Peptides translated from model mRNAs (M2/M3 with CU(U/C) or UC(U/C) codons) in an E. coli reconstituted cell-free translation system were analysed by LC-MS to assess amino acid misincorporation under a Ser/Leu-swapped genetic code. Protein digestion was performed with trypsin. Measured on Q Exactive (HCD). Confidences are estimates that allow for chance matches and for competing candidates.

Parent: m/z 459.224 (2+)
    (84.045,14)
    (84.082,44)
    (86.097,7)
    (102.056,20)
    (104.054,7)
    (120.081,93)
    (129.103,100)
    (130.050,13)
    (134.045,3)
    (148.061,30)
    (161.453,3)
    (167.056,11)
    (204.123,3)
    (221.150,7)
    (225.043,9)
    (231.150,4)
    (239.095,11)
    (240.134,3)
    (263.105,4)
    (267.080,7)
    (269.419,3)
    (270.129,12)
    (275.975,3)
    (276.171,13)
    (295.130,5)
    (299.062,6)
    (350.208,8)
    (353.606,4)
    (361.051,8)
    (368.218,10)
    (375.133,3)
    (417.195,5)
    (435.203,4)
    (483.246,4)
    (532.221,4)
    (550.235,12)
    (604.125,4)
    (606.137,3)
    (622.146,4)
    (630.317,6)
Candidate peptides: unidentified
Observed mass: 916.433 Da